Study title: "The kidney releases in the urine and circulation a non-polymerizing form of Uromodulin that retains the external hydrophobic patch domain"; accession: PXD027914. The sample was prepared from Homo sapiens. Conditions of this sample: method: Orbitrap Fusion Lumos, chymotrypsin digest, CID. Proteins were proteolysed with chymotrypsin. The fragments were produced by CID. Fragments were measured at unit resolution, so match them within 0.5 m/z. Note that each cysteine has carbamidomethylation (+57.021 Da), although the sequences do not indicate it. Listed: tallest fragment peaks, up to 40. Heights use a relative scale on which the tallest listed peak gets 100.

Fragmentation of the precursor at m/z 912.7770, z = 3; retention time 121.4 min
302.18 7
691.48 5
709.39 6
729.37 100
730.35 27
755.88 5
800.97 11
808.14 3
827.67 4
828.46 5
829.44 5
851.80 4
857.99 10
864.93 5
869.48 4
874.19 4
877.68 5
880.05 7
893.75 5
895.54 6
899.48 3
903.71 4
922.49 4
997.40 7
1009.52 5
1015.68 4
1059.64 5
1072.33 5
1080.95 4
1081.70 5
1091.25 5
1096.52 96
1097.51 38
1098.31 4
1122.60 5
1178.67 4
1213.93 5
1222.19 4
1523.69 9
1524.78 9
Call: N(+0.98)STFRSVSELPIMHQDWLNGKEF (moderate)
Neutral mass: 2735.309 Da
Peaks accounted for:
- 800.97: b14++
- 808.14: y13++
- 857.99: b22+++
- 922.49: b16++
- 1009.52: b9
- 1015.68: b17++
- 1072.33: b18++
- 1122.60: b10